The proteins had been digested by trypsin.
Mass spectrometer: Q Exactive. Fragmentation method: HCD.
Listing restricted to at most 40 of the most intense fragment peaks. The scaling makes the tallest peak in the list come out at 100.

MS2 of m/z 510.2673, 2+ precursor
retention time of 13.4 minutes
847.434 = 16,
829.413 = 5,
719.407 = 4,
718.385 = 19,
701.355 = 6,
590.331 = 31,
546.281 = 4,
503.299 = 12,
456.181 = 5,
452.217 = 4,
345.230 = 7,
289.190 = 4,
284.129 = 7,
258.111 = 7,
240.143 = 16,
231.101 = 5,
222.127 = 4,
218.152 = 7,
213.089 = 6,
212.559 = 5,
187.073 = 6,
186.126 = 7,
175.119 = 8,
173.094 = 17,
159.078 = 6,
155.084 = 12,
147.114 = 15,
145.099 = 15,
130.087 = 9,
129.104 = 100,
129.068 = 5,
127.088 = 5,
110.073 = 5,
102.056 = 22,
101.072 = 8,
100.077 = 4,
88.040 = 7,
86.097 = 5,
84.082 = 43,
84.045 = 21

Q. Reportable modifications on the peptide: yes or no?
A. The answer is no.

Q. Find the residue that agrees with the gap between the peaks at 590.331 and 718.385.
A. Subtraction gives 128.054, which matches the residue mass of glutamine (Q) (128.059).

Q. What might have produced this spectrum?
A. ATEQSGTGIR
ID confidence: 99%

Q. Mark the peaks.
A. 175.119 is y1 +R; 345.230 is y3 +GI; 503.299 is y5 +GT; 590.331 is y6 +S; 718.385 is y7 +Q; 847.434 is y8 +E; 173.094 is b2 +AT; 155.084 is b2-H2O; 284.129 is b3-H2O; 145.099 is a2; 84.045 is imm E-H2O; 86.097 is imm L/I; 101.072 is imm Q; 102.056 is imm E

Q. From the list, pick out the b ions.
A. b2.

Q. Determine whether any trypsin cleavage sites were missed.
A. None were missed.

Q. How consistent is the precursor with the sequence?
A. Since the calculated m/z is 510.2594, the error works out to +15.4 ppm.

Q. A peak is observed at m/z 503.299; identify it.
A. For m/z 503.299, the assignment is y5: the last 5 residues (GTGIR), charge 1+.